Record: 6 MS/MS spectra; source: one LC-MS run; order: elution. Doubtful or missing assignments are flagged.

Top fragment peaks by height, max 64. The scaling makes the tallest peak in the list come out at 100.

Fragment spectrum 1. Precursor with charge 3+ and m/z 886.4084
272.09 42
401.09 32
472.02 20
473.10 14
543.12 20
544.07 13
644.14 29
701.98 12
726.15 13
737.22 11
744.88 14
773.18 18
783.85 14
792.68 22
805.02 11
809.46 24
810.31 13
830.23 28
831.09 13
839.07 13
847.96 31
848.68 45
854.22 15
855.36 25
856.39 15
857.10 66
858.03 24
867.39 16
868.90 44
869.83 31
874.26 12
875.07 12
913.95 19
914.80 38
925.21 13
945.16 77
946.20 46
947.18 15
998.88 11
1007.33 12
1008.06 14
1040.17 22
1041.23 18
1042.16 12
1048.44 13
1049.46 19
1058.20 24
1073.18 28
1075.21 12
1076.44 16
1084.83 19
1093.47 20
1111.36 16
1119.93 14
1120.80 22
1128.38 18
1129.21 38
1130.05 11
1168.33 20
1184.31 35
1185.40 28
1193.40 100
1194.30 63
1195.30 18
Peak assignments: 272.09 (y2 +PR) | 401.09 (y3 +E) | 472.02 (y4 +A) | 543.12 (y5 +A) | 644.14 (y6 +T) | 773.18 (y7 +E) | 830.23 (y8 +G) | 945.16 (y9 +N[Deamidated]) | 1073.18 (y10 +Q) | 701.98 (y13^2+ +SNQ) | 809.46 (y15^2+ +QS) | 726.15 (b8) | 854.22 (b9 +Q) | 925.21 (b10 +A) | 1040.17 (b11 +D) | 1168.33 (b12 +Q) | 792.68 (b16^2+) | 857.10 (b17^2+ +Q) | 914.80 (b18^2+ +N[Deamidated]) | 1007.33 (b20^2+ +GE) | 1058.20 (b21^2+ +T) | 1093.47 (b22^2+ +A) | 1129.21 (b23^2+ +A) | 1193.40 (b24^2+ +E) | 783.85 (b16-H2O^2+) | 847.96 (b17-H2O^2+) | 1119.93 (b23-H2O^2+) | 1184.31 (b24-H2O^2+ or y11-NH3) | 831.09 (y8 isotope) | 946.20 (y9 isotope) | 1041.23 (b11 isotope)
Assignment: KPAAETGAQADQSSNQQN[Deamidated]GETAAEPR [0.95]

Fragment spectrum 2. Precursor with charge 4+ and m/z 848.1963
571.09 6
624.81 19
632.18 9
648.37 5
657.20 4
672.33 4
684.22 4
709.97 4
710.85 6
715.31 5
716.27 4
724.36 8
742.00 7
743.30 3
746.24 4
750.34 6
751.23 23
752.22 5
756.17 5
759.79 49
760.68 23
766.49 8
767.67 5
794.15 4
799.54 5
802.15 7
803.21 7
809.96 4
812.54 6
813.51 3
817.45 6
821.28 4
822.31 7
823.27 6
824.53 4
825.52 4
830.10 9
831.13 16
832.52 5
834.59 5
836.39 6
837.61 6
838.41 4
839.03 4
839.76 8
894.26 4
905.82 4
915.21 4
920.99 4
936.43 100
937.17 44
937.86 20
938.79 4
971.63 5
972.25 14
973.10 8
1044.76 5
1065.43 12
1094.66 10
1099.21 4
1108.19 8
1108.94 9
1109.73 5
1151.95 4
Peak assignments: 632.18 (y12^2+) | 936.43 (y19^2+) | 624.81 (y19^3+) | 972.25 (y20^2+ +A) | 1065.43 (y21^2+ +W) | 1108.94 (y22^2+ +S) | 759.79 (b15^2+) | 766.49 (y15^2+ or y23-H2O^3+)
Assignment: VEQAHPVGVASVSWAPATAPGDLVGTGLVDPVHR [0.60]

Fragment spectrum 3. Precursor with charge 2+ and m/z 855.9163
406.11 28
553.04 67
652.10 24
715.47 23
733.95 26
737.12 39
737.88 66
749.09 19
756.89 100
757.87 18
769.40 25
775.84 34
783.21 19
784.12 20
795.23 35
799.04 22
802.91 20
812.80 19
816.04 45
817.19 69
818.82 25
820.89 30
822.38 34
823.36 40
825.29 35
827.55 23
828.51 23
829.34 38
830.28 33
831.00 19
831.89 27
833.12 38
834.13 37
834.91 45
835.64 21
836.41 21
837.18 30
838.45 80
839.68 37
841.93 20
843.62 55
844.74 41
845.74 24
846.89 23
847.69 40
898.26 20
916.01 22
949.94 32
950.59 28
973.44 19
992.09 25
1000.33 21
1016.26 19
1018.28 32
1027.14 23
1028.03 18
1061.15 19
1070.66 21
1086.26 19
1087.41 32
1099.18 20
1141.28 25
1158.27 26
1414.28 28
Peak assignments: 406.11 (y4) | 553.04 (y5 +F) | 652.10 (y6 +V) | 783.21 (y7 +M) | 898.26 (y8 +D) | 756.89 (y14^2+)
Assignment: VVVGDTLEDMVFN[Deamidated]SGK [0.70]

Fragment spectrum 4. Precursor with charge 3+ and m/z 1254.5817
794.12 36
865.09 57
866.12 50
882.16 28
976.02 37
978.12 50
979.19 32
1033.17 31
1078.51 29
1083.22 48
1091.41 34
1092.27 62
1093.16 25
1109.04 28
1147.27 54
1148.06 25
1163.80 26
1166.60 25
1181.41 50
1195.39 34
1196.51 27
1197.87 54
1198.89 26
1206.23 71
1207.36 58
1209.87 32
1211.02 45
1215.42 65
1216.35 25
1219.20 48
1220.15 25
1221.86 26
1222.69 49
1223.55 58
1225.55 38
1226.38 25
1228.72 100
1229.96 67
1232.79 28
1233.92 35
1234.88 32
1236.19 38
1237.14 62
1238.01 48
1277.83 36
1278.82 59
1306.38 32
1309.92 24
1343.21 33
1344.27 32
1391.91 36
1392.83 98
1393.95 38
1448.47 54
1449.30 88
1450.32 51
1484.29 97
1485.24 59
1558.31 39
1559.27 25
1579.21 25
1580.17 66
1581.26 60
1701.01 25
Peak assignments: 794.12 (y7) | 865.09 (y8 +A) | 978.12 (y9 +I) | 1206.23 (y11 +EV) | 1091.41 (y19^2+) | 1197.87 (y21^2+ +PD) | 1579.21 (b14) | 882.16 (b16^2+ +PS) | 1228.72 (b21^2+) | 1277.83 (b22^2+ +V) | 1391.91 (b24^2+ +EV) | 1448.47 (b25^2+ +I) | 1484.29 (b26^2+ +A) | 979.19 (y9 isotope) | 1207.36 (y11 isotope)
Assignment: LC[Carbamidomethyl]HMTLSHDNTGPDPSWDVEYVEVIAFTDNAVK picked at isotope +1 [0.80]

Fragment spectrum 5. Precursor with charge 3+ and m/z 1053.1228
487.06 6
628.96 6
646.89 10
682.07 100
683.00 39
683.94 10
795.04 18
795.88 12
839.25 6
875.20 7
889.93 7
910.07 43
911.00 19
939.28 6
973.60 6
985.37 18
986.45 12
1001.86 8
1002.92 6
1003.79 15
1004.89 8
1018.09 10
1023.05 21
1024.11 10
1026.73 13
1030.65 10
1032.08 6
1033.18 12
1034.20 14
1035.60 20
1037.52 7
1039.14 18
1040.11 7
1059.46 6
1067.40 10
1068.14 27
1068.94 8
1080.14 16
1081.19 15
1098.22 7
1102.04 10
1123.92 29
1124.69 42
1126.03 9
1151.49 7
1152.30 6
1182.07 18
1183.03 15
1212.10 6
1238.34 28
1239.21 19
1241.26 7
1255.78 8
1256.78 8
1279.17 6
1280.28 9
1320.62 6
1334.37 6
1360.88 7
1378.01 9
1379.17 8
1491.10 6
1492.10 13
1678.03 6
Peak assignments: 682.07 (y5) | 795.04 (y6 +L) | 910.07 (y7 +D) | 1023.05 (y8 +I) | 1080.14 (y9 +G) | 1151.49 (y10 +A) | 1280.28 (y11 +E) | 1255.78 (y22^2+) | 487.06 (b4) | 646.89 (b5 +C[Carbamidomethyl]) | 1102.04 (b9) | 839.25 (b14^2+) | 939.28 (b16^2+ +AE) | 1003.79 (b17^2+ +E) | 1039.14 (b18^2+ +A) | 1068.14 (b19^2+ +G) | 1124.69 (b20^2+ +I) | 1182.07 (b21^2+ +D) | 1238.34 (b22^2+ +L) | 1492.10 (b26^2+) | 628.96 (b5-H2O) | 683.00 (y5 isotope) | 795.88 (y6 isotope) | 911.00 (y7 isotope) | 1024.11 (y8 isotope)
Assignment: Q[Deamidated]EVEC[Carbamidomethyl]PDDQYILDAAEEAGIDLPYSC[Carbamidomethyl]R [0.45] / QEVEC[Carbamidomethyl]PDDQ[Deamidated]YILDAAEEAGIDLPYSC[Carbamidomethyl]R [0.45]
These differ only in where the modification sits.

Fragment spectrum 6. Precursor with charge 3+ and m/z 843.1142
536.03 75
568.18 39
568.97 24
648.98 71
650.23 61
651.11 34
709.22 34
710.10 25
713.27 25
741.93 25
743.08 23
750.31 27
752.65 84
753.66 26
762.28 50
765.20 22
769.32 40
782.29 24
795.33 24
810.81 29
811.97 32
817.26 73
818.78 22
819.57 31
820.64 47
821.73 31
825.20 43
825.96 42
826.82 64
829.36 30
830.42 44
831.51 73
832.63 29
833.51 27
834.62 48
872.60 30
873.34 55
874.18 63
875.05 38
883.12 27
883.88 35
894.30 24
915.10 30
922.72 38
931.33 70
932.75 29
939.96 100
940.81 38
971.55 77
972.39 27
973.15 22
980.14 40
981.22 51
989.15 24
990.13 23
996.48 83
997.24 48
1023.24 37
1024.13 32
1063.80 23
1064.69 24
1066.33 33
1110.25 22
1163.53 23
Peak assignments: 536.03 (y5) | 648.98 (y6 +L) | 762.28 (y7 +L) | 989.15 (y9 +NL) | 709.22 (y13^2+) | 752.65 (y14^2+ +S) | 817.26 (y15^2+ +E) | 568.18 (b6) | 894.30 (b9 +VNL) | 713.27 (b14^2+) | 826.82 (b16^2+ +LN) | 883.88 (b17^2+ +L) | 939.96 (b18^2+ +L) | 996.48 (b19^2+ +L)
Assignment: ANVLGIVNLESPM[Oxidation]ALNLLLN[Deamidated]GC[Carbamidomethyl]GK [0.85]

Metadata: Digestion protease: trypsin. Fragment ions were generated by CID. Low-resolution MS/MS; allow 0.5 m/z on fragment masses.